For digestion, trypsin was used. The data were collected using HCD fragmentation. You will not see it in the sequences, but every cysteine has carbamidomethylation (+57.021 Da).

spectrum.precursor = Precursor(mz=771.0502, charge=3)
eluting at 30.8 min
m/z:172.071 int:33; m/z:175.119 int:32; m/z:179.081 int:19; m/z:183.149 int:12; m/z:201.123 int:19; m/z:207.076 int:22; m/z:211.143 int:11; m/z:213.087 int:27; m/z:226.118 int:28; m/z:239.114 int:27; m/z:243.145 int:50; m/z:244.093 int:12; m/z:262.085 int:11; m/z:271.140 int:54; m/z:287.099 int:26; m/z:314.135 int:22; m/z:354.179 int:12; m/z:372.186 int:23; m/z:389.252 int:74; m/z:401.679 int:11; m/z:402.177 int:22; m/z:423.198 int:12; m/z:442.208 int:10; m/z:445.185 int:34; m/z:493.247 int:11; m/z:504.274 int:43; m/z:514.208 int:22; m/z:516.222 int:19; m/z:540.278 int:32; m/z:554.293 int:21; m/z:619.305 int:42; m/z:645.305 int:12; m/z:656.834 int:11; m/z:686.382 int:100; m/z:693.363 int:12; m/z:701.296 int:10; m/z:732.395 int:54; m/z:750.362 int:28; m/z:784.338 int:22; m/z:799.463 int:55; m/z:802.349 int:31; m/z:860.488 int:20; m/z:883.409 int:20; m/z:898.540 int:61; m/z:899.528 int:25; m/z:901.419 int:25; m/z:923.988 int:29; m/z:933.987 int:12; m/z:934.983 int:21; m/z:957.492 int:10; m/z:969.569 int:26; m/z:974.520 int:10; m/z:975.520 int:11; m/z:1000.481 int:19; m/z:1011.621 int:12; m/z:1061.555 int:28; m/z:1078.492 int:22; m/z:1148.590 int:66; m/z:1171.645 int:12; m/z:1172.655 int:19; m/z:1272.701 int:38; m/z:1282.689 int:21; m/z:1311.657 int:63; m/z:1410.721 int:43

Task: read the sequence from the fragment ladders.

The precursor has m/z 771.0502 and charge 3+, which gives a neutral mass of 2310.129 Da.

y series from the C-terminal end, starting value H2O + H+ (19.018):
y1 175.119: +156.101 = R
y3 389.252: +214.133 = a gap that could be L/I + T
y4 504.274: +115.022 = D
y5 619.305: +115.031 = D
y6 732.395: +113.090 = L/I
y7 860.488: +128.093 = K
y8 974.520: +114.032 = N
y9 1061.555: +87.035 = S
y10 1148.590: +87.035 = S
y11 1311.657: +163.067 = Y
y12 1410.721: +99.064 = V
From the last y ion to the whole peptide (MH+): 900.42 = an unresolved gap

Take a proton (1.007) as the start and read the b series from the N-terminus:
b1 207.076: +206.069 = Y with the terminal +43.01
b3 445.185: +238.109 = a gap that could be H + T
b4 516.222: +71.037 = A
b6 701.296: +185.074 = a gap that could be A + N, or G + Q
b7 802.349: +101.053 = T
b8 901.419: +99.070 = V
b9 1000.481: +99.062 = V

Reading, N- to C-terminus: (carb)-Y[gap 238.109]A[gap 185.074]TVVYSSNKLDD[gap 214.133]R (unresolved stretches are given as masses). Any L could be I.

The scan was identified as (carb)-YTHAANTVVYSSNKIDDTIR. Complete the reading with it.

TH accounts for the 238.109 gap (calc. 238.107).
AN accounts for the 185.074 gap (calc. 185.080).
TI accounts for the 214.133 gap (calc. 214.132).
Total: 2310.124 Da calculated, 2310.129 Da from the precursor.

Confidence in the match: 99%
Labelled peaks: 175.119 y(1) | 179.081 a(1) | 201.123 TV internal | 207.076 b(1) | 239.114 TH internal | 243.145 NK internal | 389.252 y(3) | 401.679 b(7) 2+ | 442.208 b(8)-H2O 2+ | 445.185 b(3) | 504.274 y(4) | 516.222 b(4) | 619.305 y(5) | 701.296 b(6) | 732.395 y(6) | 784.338 b(7)-H2O | 802.349 b(7) | 860.488 y(7) | 883.409 b(8)-H2O | 901.419 b(8) | 933.987 y(17) 2+ | 957.492 y(8)-NH3 | 974.520 y(8) | 975.520 y(8) 13C | 1000.481 b(9) | 1061.555 y(9) | 1148.590 y(10) | 1311.657 y(11) | 1410.721 y(12)